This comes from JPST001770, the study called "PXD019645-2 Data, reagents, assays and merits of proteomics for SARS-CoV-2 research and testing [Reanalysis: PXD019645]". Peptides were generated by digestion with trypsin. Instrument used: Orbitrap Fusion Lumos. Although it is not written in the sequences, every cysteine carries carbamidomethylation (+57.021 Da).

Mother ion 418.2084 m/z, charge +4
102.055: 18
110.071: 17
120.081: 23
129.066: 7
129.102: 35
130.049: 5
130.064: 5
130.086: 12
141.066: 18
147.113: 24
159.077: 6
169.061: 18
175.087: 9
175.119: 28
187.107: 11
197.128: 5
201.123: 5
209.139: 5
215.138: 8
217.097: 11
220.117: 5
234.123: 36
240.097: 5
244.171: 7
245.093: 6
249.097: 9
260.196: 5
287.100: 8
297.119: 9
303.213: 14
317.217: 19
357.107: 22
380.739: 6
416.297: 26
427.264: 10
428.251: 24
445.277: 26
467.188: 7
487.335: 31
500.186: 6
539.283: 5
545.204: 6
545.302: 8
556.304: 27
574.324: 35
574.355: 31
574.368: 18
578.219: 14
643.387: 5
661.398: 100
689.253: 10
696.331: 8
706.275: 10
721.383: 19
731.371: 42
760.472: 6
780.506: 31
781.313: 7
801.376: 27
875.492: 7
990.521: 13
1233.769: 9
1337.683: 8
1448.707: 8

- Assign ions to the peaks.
  175.119 [y1 +R] | 303.213 [y2 +K] | 416.297 [y3 +L] | 487.335 [y4 +A] | 244.171 [y4++] | 574.368 [y5 +S] | 661.398 [y6 +S] | 760.472 [y7 +V] | 380.739 [y7++] | 875.492 [y8 +D] | 990.521 [y9 +D] | 545.302 [y10++ +V] | 643.387 [y6-H2O] | 1337.683 [y12-NH3] | 169.061 [b2-H2O] | 102.055 [a1] | 159.077 [a2] | 467.188 [int HVDD] | 110.071 [imm H]

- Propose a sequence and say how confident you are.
  #1 EGEQHVDDVSSALKR - very high, 99%

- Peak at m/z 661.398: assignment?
  The peak at m/z 661.398 comes from y6, that is, the last 6 residues (SSALKR), charge 1+.

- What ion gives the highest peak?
  It is y6 at m/z 661.398: the last 6 residues (SSALKR), charge 1+.

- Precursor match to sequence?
  Referenced to the computed m/z of 418.2090, the error is -1.3 ppm.